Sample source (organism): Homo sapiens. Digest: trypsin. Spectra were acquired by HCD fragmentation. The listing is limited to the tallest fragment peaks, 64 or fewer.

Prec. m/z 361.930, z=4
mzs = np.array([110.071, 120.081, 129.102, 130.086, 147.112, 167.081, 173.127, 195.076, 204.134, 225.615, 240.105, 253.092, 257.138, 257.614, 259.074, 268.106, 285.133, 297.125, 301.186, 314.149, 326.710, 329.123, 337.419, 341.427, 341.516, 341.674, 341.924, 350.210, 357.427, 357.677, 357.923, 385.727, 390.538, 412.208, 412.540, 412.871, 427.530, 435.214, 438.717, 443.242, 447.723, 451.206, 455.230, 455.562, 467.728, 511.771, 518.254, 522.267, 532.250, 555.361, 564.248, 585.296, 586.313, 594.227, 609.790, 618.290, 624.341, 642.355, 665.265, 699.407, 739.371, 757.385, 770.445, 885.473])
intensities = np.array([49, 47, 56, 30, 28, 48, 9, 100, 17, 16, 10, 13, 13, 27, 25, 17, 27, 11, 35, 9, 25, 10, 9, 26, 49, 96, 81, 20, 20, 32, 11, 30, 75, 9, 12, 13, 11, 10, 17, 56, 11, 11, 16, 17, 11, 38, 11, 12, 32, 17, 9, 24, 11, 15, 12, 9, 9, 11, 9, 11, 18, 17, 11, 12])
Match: QM[Oxidation]FHDALREPGK 0.99
Modifications: oxidation on M2
Formula: C62H97N19O19S
Calculated monoisotopic mass: 1443.6929 Da
Matched intensity: 46%
Observed mass: 1443.691 Da
Stretches of unproven order: Q1-M2, L7-E9
Interpreted peaks:
y10+++ 390.54
y1-H2O 129.10
y8++ 443.24
immonium H 110.07
y9+++ 341.52
immonium F 120.08
y9++ 511.77
y3 301.19
precursor-H2O++++ iso1 357.68
y7++ 385.73
y1-NH3 130.09
y1 147.11
internal FH 285.13
b2-NH3 259.07
precursor-H2O++++ 357.43
y6++ 350.21
y2 204.13
internal HD 253.09
internal FH-CO 257.14
y8 885.47
y7 770.45
y6 699.41
b5-H2O++ 329.12
b9-NH3++ 564.25